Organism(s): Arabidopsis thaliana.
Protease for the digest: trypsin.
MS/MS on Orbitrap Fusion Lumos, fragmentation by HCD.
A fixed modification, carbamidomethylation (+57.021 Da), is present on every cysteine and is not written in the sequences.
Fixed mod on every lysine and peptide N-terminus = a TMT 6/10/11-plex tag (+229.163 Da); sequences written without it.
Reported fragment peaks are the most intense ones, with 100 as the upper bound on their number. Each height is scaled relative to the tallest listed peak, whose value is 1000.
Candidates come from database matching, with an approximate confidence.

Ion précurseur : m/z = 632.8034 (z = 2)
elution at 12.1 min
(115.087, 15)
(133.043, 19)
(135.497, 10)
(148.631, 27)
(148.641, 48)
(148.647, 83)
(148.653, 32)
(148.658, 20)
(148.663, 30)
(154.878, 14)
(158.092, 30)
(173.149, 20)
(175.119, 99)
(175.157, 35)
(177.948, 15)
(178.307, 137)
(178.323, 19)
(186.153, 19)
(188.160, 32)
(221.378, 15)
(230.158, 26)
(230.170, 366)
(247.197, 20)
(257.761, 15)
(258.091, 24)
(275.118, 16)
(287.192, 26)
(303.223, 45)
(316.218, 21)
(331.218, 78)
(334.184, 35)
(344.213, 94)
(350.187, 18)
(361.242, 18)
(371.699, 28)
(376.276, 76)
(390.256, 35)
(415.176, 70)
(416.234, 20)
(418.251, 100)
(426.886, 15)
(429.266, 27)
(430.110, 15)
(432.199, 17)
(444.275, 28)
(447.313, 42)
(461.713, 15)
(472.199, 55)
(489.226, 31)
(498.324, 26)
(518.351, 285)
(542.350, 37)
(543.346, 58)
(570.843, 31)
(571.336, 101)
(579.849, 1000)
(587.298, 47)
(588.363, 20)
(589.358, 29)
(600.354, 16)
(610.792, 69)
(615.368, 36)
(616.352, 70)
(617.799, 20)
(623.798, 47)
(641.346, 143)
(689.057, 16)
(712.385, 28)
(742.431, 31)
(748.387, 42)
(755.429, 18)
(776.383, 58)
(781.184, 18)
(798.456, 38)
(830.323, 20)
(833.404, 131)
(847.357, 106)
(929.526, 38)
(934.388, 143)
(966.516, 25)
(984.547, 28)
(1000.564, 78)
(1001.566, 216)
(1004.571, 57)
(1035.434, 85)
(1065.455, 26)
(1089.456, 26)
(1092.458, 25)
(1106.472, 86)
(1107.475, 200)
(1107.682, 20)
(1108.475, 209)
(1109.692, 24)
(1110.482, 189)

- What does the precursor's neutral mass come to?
  1263.592 Da. Working: subtract the proton mass 1.00728 from the m/z, then multiply by 2.

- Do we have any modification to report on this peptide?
  Modifications to report: none.

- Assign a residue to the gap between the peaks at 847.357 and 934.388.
  They sit 87.031 apart, and that matches serine (S) (residue mass 87.032).

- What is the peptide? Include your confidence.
  1. TSPTCGPCR (99%)

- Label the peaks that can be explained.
  175.119 → y1 +R
432.199 → y3 +PC
489.226 → y4 +G
847.357 → y7 +PTC
934.388 → y8 +S
331.218 → b1 +T
418.251 → b2 +S
616.352 → b4 +PT
776.383 → b5 +C
833.404 → b6 +G
158.092 → y1-NH3
415.176 → y3-NH3
472.199 → y4-NH3
830.323 → y7-NH3
303.223 → a1
390.256 → a2
748.387 → a5
623.798 → prec-H2O^2+
133.043 → immonium C(cam)
230.170 → intact tag

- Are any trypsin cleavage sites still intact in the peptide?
  Zero missed sites.

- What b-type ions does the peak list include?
  b1, b2, b4, b5 and b6.

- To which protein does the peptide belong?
  NADPH-dependent thioredoxin reductase 3 (NTRC, O22229), residues 450 to 458 (not unique: other genes encoding it, 2).

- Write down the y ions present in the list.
  y1, y3, y4, y7 and y8.